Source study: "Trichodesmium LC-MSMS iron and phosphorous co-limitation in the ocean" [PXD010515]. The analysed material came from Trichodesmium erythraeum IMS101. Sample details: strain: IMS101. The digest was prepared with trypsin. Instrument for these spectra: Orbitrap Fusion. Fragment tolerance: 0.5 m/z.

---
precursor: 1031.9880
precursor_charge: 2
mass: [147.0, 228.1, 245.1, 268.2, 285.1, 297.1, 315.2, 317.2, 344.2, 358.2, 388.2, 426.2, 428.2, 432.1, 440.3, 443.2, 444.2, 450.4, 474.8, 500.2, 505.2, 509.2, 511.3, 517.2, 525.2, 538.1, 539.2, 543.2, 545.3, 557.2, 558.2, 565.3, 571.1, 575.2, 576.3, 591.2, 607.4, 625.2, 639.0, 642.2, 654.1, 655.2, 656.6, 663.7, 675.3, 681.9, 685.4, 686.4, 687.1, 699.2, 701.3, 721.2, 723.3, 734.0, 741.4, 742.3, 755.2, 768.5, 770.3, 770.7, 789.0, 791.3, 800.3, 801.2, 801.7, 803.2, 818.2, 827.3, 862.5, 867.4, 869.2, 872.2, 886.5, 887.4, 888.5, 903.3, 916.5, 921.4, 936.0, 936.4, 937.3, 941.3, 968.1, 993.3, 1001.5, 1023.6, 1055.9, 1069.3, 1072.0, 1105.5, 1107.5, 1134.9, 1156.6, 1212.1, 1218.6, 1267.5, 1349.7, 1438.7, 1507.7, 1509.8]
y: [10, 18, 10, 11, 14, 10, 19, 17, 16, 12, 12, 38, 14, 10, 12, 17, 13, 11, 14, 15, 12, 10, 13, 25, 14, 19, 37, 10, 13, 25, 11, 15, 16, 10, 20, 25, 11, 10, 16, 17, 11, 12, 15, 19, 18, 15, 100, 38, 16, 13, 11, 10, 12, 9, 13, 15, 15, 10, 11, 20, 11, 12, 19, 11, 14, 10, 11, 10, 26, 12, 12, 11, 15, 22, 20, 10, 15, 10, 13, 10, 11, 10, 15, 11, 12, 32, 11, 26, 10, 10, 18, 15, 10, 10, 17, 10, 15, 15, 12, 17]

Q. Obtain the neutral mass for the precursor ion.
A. Applying (m/z − 1.00728) × 2 yields 2061.961 Da.

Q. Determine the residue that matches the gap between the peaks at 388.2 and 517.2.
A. The spacing of 129.0 matches glutamate (E), whose residue mass is 129.0.

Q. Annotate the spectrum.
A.
ion	m/z
y1 +K	147.0
y3 +AV	317.2
y4 +A	388.2
y5 +E	517.2
y7 +PA	685.4
y9 +SD	887.4
y11 +GY	1107.5
y13 +NQ	1349.7
y13++	675.3
y15 +AS	1507.7
y19++	968.1
b5	443.2
y2-H2O	228.1
y5-NH3	500.2
b5-NH3	426.2
b6-NH3	539.2
y8 or a9	800.3
y7 isotope	686.4

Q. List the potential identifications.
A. GAAENIASNQGYSDPAEAAVK
Posterior probability: 99%
Other possibilities: n/a

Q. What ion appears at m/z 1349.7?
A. The ion y13 accounts for m/z 1349.7: the last 13 residues (NQGYSDPAEAAVK), charge 1+.